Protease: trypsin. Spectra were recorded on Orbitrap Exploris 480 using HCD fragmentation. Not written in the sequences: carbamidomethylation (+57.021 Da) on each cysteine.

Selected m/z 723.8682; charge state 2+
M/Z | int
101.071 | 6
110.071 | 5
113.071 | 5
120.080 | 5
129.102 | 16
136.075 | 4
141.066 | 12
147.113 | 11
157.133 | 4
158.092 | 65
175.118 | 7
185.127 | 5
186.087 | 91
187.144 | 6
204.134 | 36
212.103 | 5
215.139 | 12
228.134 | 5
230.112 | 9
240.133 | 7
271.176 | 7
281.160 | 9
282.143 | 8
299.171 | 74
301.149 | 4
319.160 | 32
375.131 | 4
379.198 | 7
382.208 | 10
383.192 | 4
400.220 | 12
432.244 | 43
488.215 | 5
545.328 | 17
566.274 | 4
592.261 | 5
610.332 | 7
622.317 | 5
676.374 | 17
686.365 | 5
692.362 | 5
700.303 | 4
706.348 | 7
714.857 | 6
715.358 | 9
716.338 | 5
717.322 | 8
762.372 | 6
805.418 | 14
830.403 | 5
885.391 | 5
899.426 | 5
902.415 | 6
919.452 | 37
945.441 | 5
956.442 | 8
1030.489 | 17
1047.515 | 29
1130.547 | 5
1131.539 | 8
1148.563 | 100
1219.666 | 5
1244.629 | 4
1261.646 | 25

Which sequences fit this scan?
#1 NALTQNEMILDGK (99%)

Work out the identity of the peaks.
101.071 immonium Q, 129.102 y_1-H2O, 147.113 y_1, 157.133 internal-AL-CO, 158.092 a_2, 185.127 internal-AL, 186.087 b_2, 187.144 internal-LT-CO, 204.134 y_2, 212.103 internal-TQ-H2O, 215.139 internal-LT, 230.112 internal-TQ, 271.176 a_3, 281.160 b_3-H2O, 282.143 b_3-NH3, 299.171 b_3, 301.149 y_3-H2O, 319.160 y_3, 375.131 internal-NEM, 382.208 b_4-H2O, 383.192 b_4-NH3, 400.220 b_4, 432.244 y_4, 488.215 internal-NEMI, 545.328 y_5, 566.274 y_10-NH3^2, 622.317 y_11-H2O^2, 676.374 y_6, 714.857 prec-H2O^2, 715.358 prec-NH3^2, 805.418 y_7, 902.415 b_8, 919.452 y_8, 1030.489 y_9-NH3, 1047.515 y_9, 1130.547 y_10-H2O, 1131.539 y_10-NH3, 1148.563 y_10, 1244.629 y_11-NH3, 1261.646 y_11